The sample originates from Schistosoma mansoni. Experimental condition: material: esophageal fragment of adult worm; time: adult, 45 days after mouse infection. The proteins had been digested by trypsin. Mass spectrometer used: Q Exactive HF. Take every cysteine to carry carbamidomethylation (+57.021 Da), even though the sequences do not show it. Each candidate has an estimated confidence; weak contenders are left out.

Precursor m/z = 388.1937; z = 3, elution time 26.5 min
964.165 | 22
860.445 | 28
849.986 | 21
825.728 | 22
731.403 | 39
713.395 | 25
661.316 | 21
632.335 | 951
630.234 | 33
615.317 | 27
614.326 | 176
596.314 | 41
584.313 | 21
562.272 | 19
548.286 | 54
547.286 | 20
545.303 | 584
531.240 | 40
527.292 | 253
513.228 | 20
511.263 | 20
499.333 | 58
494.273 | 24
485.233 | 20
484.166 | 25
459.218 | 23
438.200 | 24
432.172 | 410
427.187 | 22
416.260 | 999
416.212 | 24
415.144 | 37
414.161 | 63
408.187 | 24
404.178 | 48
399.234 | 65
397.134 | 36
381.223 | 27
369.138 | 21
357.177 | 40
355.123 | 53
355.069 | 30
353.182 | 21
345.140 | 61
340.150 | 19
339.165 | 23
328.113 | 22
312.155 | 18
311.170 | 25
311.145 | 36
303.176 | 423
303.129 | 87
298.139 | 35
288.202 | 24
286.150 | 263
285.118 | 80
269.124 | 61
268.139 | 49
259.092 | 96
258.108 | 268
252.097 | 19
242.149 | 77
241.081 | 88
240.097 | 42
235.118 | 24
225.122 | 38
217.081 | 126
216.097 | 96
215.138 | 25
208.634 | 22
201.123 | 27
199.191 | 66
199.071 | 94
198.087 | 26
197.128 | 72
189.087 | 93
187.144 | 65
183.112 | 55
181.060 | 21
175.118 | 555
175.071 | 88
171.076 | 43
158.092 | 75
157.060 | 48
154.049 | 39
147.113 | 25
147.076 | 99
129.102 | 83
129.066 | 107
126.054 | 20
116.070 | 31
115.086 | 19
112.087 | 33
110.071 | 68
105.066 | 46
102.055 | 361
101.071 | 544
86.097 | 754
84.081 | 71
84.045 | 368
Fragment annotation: y1 +R = 175.118 | y2 +Q = 303.176 | y3 +L = 416.260 | y3(2+) = 208.634 | y4 +E = 545.303 | y5 +S = 632.335 | y6 +V = 731.403 | y7 +E = 860.445 | b2 +SS = 175.071 | b3 +Q = 303.129 | b4 +E = 432.172 | b5 +V = 531.240 | y1-NH3 = 158.092 | y2-NH3 = 286.150 | y3-NH3 = 399.234 | y4-H2O = 527.292 | y5-H2O = 614.326 | y6-H2O = 713.395 | b2-H2O = 157.060 | b3-H2O = 285.118 | b4-H2O = 414.161 | b4-NH3 = 415.144 | b5-H2O = 513.228 | a2 = 147.076 | a4 = 404.178 | internal-SE-CO = 189.087 | internal-SQ-H2O = 198.087 | internal-SE-H2O = 199.071 | internal-SQ = 216.097 | internal-SE = 217.081 | internal-QE-H2O = 240.097 | internal-LQ = 242.149 | internal-QE = 258.108 | internal-QEV-H2O = 339.165 | internal-SQE = 345.140 | internal-QEV = 357.177 | imm(E-H2O) = 84.045 | imm(L/I) = 86.097 | imm(Q) = 101.071 | imm(E) = 102.055 | imm(R-NH3) = 112.087
Peptide matches:
1) SSQEVSELQR, very strong
Molecular formula: C46H79N15O20; Calculated mass: 1161.5626 Da; Bonds covered: 8 of 9; Neutral mass: 1161.559 Da; Order not shown by the fragments: none